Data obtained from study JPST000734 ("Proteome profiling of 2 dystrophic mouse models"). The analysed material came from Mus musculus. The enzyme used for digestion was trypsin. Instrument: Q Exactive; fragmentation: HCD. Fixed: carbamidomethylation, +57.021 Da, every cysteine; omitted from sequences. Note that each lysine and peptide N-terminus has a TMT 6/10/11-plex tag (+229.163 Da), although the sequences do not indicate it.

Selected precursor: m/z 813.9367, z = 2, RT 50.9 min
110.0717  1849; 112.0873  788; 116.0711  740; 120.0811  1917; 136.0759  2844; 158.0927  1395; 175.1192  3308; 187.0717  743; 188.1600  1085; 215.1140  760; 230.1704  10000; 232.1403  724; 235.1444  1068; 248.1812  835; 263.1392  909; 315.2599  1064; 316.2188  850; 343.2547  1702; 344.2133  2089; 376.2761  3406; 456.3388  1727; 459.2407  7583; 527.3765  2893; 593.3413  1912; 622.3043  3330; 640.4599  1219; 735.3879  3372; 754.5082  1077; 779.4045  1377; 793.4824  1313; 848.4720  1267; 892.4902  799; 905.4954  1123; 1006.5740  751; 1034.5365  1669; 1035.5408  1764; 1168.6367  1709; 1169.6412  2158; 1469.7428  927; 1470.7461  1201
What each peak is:
- y1 +R, 175.1192
- y2 +G, 232.1403
- y5 +VYV, 593.3413
- y7 +GE, 779.4045
- y8 +I, 892.4902
- y10 +YL, 1168.6367
- b1 +N, 344.2133
- b2 +D, 459.2407
- b3 +Y, 622.3043
- b4 +L, 735.3879
- b5 +I, 848.4720
- b6 +G, 905.4954
- b7 +E, 1034.5365
- y1-17, 158.0927
- y2-17, 215.1140
- a1, 316.2188
- int. GE, 187.0717
- int. VY-28, 235.1444
- int. VY, 263.1392
- R-17 immonium, 112.0873
- Y immonium, 136.0759
- cleaved tag, 230.1704
- b7 isotope, 1035.5408
- y10 isotope, 1169.6412
Best hit: NDYLIGEVYVGR (confidence 0.99)
Mods: only the fixed ones; Elemental formula: C71[13C]4H116N17[15N]O22; Calculated mass: 1625.8616 Da; Precursor error: -1.7 ppm; Matched intensity: 69%; Bond coverage: 9 of 11; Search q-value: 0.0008; Source protein: E3 ubiquitin-protein ligase listerin (Ltn1, Q6A009); Protein's organism: Mus musculus; Measured neutral mass: 1625.859 Da; Order taken from the database: V8-V10